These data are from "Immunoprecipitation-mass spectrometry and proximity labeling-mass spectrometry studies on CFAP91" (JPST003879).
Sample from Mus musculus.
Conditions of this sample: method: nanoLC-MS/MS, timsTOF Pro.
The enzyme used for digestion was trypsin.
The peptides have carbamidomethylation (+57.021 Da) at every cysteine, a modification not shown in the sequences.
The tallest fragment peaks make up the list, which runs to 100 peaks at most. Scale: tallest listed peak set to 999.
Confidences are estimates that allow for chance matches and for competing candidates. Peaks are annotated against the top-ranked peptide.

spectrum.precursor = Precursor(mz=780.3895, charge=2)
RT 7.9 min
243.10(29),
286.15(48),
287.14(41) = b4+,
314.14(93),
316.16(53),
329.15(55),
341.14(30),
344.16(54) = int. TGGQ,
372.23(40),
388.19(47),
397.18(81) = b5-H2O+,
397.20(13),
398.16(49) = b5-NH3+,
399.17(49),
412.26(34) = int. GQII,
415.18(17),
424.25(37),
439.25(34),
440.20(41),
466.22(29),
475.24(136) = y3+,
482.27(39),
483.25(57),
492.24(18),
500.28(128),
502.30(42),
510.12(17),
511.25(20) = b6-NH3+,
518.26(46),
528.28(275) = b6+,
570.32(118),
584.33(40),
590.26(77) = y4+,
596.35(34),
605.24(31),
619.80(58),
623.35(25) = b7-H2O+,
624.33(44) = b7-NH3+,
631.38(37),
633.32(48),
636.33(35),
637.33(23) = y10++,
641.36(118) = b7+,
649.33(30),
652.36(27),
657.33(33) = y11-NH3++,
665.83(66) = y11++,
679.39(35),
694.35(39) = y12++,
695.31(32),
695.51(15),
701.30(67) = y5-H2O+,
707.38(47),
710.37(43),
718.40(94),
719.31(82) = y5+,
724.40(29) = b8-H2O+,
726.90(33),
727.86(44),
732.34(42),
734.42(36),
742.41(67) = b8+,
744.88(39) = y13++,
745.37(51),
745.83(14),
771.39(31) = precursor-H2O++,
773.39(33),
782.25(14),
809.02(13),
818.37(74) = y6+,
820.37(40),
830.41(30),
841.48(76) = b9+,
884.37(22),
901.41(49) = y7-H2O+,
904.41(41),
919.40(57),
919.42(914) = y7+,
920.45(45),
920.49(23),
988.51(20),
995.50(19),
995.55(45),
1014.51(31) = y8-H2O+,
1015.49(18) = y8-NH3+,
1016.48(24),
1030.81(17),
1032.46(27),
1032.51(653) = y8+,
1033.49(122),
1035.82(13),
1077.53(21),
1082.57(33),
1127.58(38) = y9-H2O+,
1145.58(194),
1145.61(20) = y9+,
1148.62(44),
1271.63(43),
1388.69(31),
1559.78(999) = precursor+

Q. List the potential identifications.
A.
1) ATGGQIITVEDHYR	very strong

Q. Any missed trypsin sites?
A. None present.